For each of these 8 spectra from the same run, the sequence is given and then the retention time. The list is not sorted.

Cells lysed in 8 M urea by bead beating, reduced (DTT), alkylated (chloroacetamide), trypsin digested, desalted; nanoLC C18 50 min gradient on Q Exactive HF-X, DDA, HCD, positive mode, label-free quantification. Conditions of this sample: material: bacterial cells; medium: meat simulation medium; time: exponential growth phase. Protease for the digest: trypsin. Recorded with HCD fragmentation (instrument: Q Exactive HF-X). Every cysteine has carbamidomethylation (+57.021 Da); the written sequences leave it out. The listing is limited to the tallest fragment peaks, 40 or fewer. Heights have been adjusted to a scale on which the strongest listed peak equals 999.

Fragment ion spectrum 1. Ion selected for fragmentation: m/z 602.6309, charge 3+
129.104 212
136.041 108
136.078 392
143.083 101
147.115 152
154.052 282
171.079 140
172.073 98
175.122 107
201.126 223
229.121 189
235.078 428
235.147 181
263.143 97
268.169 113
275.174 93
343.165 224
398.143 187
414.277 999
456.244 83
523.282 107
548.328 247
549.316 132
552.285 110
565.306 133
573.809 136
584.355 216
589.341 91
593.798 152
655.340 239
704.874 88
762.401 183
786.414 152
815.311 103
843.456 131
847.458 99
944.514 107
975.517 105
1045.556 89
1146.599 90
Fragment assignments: 136.078: imm. Y; 171.079: b2-CH4SO; 175.122: y1; 235.078: b2; 398.143: b3; 523.282: y9++; 548.328: y4; 573.809: y10++; 655.340: y11++; 704.874: y12++; 786.414: y13++; 843.456: y7; 944.514: y8; 1045.556: y9; 1146.599: y10
Suggested sequence: SM(+15.99)YVYTTTGTHPYLR, probability 0.99
Elution time: 38.8 minutes

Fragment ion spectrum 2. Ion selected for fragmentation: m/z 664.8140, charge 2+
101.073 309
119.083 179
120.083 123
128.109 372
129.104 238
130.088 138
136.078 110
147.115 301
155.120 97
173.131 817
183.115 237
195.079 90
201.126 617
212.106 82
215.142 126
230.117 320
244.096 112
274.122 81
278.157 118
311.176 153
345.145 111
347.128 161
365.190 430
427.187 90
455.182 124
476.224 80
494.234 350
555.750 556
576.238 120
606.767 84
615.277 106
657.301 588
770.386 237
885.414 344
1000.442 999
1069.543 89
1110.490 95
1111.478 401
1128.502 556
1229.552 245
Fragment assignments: 101.073: imm. Q; 129.104: y1-H2O; 130.088: y1-NH3; 136.078: imm. Y; 147.115: y1; 173.131: a2; 183.115: b2-H2O; 201.126: b2; 212.106: internal TQ-H2O; 230.117: internal TQ; 244.096: internal QD; 278.157: y2; 311.176: b3-H2O; 345.145: internal TQD; 365.190: y3; 427.187: b4-NH3; 476.224: y4-H2O; 494.234: y4; 555.750: y9-H2O++; 606.767: y10-NH3++; 615.277: y10++; 657.301: y5; 770.386: y6; 885.414: y7; 1000.442: y8; 1110.490: y9-H2O; 1111.478: y9-NH3; 1128.502: y9; 1229.552: y10
Suggested sequence: VTQDDLYESMK, probability 0.99
Elution time: 40.9 minutes

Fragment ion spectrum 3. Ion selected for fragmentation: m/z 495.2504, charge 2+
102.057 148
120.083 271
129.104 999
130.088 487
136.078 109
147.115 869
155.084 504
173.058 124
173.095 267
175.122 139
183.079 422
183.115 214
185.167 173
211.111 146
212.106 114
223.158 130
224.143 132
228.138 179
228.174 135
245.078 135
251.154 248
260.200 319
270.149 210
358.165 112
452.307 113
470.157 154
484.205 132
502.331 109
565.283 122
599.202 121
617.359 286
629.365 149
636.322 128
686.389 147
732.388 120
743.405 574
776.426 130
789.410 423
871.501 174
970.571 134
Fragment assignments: 102.057: a1; 129.104: y1-H2O; 130.088: y1-NH3; 147.115: y1; 173.095: a2; 183.079: b2-H2O; 260.200: y2; 358.165: internal DEL; 470.157: b5-H2O; 502.331: y4; 599.202: b6-H2O; 617.359: y5; 732.388: y6; 789.410: y7
Suggested sequence: EAGDDELIK, probability 0.99
Elution time: 34.8 minutes

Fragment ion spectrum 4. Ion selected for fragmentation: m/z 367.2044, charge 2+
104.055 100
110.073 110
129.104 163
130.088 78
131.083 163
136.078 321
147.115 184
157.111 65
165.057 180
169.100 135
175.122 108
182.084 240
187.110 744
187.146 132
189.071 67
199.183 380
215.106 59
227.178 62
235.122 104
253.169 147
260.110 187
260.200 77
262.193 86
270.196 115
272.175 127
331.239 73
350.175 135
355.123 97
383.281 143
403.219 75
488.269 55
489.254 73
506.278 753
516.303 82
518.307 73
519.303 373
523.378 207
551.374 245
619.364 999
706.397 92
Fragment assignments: 104.055: imm. M; 129.104: y1-H2O; 130.088: y1-NH3; 147.115: y1; 187.110: a2; 215.106: b2; 260.110: internal GMA; 260.200: y2; 331.239: y3; 519.303: y5
Suggested sequence: DVGMALK, probability 0.95
Elution time: 36.7 minutes

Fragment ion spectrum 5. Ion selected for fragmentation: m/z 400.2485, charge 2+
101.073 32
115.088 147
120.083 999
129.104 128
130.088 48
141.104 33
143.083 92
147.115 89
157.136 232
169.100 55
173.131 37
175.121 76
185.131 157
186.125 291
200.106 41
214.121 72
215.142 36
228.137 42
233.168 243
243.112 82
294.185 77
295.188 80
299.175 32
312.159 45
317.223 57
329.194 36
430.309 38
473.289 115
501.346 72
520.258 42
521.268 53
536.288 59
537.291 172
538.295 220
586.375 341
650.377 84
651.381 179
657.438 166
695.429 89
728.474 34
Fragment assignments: 175.121: y1; 186.125: a2; 214.121: b2; 473.289: y4; 586.375: y5
Suggested sequence: NVLNAIR, probability 0.90
Elution time: 40.2 minutes

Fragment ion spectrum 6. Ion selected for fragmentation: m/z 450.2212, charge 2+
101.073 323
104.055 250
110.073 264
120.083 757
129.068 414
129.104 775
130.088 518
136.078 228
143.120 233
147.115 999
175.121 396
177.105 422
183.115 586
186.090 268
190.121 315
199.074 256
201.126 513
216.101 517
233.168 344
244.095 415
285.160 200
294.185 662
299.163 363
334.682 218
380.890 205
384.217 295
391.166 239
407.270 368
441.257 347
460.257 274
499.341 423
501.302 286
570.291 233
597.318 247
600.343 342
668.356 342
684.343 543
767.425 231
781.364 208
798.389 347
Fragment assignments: 120.083: imm. F; 129.104: y1-H2O; 130.088: y1-NH3; 147.115: y1; 199.074: b2-NH3; 216.101: b2; 294.185: y2; 391.166: internal NEF; 441.257: y3; 684.343: y5; 781.364: y6-NH3; 798.389: y6
Suggested sequence: TNNEFFK, probability 0.99
Elution time: 37.4 minutes

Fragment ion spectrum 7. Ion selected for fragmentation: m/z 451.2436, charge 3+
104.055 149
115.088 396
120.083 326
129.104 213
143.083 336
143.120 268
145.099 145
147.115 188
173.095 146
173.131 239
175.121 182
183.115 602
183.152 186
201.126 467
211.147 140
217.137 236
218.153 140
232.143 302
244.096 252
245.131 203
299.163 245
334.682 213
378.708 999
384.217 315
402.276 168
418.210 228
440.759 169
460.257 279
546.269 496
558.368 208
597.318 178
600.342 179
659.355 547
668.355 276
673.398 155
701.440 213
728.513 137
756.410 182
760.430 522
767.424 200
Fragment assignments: 175.121: y1; 201.126: a2; 299.163: y5++; 334.682: y6++; 384.217: y7++; 440.759: y8++; 460.257: y4; 597.318: y5; 668.355: y6; 767.424: y7
Suggested sequence: EVNEIVAHGIDR, probability 0.99
Elution time: 37.4 minutes

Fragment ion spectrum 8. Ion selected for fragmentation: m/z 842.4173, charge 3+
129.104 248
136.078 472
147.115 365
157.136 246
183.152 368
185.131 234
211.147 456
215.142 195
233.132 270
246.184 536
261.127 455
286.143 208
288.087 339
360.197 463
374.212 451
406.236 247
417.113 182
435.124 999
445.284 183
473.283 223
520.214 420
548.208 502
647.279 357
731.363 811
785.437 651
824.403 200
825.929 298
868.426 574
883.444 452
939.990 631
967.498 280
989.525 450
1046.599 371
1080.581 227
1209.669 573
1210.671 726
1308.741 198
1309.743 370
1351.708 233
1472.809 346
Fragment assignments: 129.104: y1-H2O; 147.115: y1; 246.184: y2; 286.143: internal IDG; 288.087: b3; 360.197: internal M(+15.99)IV; 417.113: b4-H2O; 435.124: b4; 473.283: internal M(+15.99)IVI; 520.214: a5; 548.208: b5; 647.279: b6; 731.363: y7; 825.929: y16++; 868.426: y8; 883.444: y17++; 939.990: y18++; 967.498: y9; 989.525: y19++; 1080.581: y10; 1351.708: y13
Suggested sequence: DGDM(+15.99)IVIDGLEGDVLVHPADSDVK, probability 0.99
Elution time: 56.7 minutes